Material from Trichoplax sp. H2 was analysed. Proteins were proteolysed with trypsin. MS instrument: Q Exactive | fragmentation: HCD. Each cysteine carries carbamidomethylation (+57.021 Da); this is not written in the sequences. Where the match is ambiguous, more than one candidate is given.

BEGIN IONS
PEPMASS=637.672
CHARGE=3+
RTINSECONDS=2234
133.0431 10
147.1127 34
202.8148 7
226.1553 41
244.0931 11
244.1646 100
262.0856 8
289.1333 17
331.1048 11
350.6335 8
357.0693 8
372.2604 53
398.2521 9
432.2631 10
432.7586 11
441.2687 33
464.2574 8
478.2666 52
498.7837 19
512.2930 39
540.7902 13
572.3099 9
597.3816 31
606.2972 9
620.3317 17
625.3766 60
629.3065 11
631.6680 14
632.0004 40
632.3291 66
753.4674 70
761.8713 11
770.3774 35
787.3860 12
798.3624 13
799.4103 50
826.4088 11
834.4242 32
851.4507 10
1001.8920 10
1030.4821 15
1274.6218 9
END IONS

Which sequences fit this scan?
RLQNIKQDQDQGDKPK
How sure: 99%

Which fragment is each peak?
147.1127,y1
226.1553,y2-H2O
244.0931,QD internal
244.1646,y2
372.2604,y3
398.2521,b3
432.2631,b7-H2O^2+
432.7586,b7-NH3^2+
441.2687,b7^2+
498.7837,b8^2+
512.2930,b4
597.3816,a5
620.3317,b10^2+
625.3766,b5
631.6680,parent-H2O^3+
632.0004,parent-NH3^3+
632.3291,parent-NH3^3+ isotope
753.4674,b6
761.8713,b13-NH3^2+
770.3774,b13^2+
787.3860,y7
834.4242,b14^2+
1030.4821,y9

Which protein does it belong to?
Small integral membrane protein 15 (TRIADDRAFT_60436, B3S875, Trichoplax adhaerens), residues 94 to 109.

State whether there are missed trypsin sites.
2, namely after R1 and K6.